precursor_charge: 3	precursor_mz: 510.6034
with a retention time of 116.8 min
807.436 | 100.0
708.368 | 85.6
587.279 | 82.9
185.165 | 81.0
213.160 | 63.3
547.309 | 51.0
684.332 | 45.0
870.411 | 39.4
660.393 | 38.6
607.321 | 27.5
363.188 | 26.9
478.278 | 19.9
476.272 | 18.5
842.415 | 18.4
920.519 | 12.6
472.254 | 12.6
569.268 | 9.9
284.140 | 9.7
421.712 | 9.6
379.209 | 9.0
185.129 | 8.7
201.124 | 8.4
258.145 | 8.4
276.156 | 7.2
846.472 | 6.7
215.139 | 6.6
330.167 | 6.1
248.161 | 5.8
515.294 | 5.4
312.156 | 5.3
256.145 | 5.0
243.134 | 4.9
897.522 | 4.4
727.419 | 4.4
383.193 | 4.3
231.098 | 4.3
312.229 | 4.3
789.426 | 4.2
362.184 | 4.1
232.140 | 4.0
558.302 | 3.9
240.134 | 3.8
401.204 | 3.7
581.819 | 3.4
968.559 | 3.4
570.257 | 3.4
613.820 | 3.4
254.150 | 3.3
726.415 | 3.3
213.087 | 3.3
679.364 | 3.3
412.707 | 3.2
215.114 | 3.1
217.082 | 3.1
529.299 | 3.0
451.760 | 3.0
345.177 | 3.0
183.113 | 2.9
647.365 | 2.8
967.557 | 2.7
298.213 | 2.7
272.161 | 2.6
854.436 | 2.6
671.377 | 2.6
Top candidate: RVSEDPWIALSEK
Probability: 99%
Modifications: none; Molecular formula: C68H108N18O22; Calculated mass: 1528.7886 Da; Matched intensity: 42%; Backbone bonds with an ion: 8 of 12; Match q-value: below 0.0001; Protein match: 30S ribosomal protein S1 (rpsA, Q8KFN4); Organism: Chlorobaculum tepidum; Observed mass: 1528.788 Da
Assigned peaks: int ALS-H2O (254.150), y2-H2O (258.145), int ALS (272.161), y2 (276.156), int IAL (298.213), int LSE-H2O (312.156), int LSE (330.167), y3-H2O (345.177), y3 (363.188), int ALSE (401.204), b4 (472.254), y4 (476.272), y5-H2O (529.299), y5 (547.309), b5-H2O (569.268), b5-NH3 (570.257), b5 (587.279), y6 (660.393), b6 (684.332), a7 (842.415), y7 (846.472), b7 (870.411)
Likely interfering peptide: VLVTEVFGR, 2+, precursor 510.30. Ions: b2 (213.160), y2 (232.140), b3 (312.229), y3 (379.209), y4 (478.278), y5 (607.321), y6 (708.368), y7 (807.436), y8 (920.519)

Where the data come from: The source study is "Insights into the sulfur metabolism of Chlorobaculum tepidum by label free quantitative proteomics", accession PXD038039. Species sampled: Chlorobaculum tepidum TLS. Sample details: material: whole cell lysate; time: 40 hours post incubation. Proteins were cut into peptides with trypsin. Fragmented using HCD.